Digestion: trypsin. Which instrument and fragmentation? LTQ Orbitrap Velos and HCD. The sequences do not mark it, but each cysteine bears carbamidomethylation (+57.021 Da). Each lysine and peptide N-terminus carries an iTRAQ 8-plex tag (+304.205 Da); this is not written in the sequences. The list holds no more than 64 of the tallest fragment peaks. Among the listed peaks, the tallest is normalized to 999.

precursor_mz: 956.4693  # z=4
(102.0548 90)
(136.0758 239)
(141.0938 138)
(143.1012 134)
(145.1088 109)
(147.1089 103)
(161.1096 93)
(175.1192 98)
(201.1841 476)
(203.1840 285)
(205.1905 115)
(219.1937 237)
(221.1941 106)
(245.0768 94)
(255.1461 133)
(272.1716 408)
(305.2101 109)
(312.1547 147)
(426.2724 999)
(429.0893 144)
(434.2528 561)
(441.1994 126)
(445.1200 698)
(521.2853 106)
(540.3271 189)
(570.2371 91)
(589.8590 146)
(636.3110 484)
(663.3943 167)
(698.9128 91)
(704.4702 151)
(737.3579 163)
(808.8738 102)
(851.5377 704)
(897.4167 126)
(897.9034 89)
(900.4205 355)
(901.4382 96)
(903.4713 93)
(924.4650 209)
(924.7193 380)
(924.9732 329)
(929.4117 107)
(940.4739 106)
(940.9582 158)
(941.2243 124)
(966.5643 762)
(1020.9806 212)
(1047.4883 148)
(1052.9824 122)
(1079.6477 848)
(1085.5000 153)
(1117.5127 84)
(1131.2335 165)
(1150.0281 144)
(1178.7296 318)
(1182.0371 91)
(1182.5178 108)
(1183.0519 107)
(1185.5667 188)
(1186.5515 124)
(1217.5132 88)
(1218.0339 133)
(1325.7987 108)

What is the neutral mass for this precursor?
3821.848 Da, which is the difference m/z − 1.00728 multiplied by 4.

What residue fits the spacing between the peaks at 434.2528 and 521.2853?
Observed difference: 87.0325. Matching residue: serine (S). Residue mass: 87.0320.

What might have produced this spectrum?
- ESDTYFCM[Oxidation]SM[Oxidation]RLPVDEEAFVIDFKPR: 99%

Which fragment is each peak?
426.2724: y(4)^2+
1079.6477: y(6)
966.5643: y(5)
851.5377: y(4)
434.2528: b(1)
636.3110: b(3)
272.1716: y(2)
900.4205: b(5)
136.0758: imm(Y)
540.3271: y(6)^2+
663.3943: y(8)^2+
737.3579: b(4)
704.4702: y(3)
1047.4883: b(6)
312.1547: int. PVD
589.8590: y(7)^2+
255.1461: y(2)-NH3
441.1994: int. PVDE
305.2101: whole tag
929.4117: b(12)^2+
940.4739: p-CH4SO^4+
521.2853: b(2)
175.1192: y(1)
901.4382: b(5) isotope
245.0768: int. DE
698.9128: y(9)^2+
570.2371: int. PVDEE
102.0548: imm(E)